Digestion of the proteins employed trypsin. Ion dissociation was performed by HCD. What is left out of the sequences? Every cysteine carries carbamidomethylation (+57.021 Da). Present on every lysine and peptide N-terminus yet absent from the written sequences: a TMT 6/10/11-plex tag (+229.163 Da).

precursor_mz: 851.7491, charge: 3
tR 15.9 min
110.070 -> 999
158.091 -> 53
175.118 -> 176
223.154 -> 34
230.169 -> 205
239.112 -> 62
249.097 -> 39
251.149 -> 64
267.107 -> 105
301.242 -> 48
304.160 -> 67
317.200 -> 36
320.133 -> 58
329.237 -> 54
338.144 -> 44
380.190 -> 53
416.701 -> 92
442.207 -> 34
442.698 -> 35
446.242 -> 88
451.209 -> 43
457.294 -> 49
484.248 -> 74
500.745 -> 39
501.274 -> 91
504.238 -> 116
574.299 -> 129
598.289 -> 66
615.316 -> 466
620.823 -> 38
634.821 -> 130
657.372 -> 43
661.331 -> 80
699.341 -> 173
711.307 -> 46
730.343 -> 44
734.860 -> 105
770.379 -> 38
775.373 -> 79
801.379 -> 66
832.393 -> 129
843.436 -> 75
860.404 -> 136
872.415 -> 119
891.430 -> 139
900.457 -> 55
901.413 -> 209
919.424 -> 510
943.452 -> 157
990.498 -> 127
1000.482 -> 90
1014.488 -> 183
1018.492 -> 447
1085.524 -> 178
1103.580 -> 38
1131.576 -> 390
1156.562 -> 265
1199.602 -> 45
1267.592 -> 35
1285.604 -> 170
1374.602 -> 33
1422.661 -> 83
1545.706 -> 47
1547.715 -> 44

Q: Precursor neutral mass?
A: Multiplying (m/z − 1.00728) by 3 gives a neutral mass of 2552.225 Da.

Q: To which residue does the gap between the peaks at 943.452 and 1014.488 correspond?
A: Subtraction gives 71.036, which matches the residue mass of alanine (A) (71.037).

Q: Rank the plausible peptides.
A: SEQSNGSVLHEAAAAAADNPAGTR
How sure: 99%

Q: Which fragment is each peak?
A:
175.118: y1
501.274: y5
615.316: y6
730.343: y7
801.379: y8
872.415: y9
943.452: y10
1014.488: y11
1085.524: y12
1156.562: y13
1285.604: y14
1422.661: y15
317.200: b1
446.242: b2
574.299: b3
661.331: b4
775.373: b5
832.393: b6
919.424: b7
1018.492: b8
1131.576: b9
634.821: b10(2+)
699.341: b11(2+)
734.860: b12(2+)
770.379: b13(2+)
158.091: y1-17
484.248: y5-17
598.289: y6-17
1267.592: y14-18
901.413: b7-18
1000.482: b8-18
891.430: a7
990.498: a8
1103.580: a9
223.154: LH-28 internal
239.112: HE-28 internal
249.097: HE-18 internal
251.149: LH internal
267.107: HE internal
320.133: HEA-18 internal
338.144: HEA internal
380.190: LHE internal
110.070: imm. H
230.169: tag ion

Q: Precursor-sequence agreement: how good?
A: The calculated m/z equals 851.7545; accordingly, the error equals -6.4 ppm.

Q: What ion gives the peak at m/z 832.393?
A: m/z 832.393, ion b6, the first 6 residues (SEQSNG), charge 1+.

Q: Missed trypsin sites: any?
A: None were missed.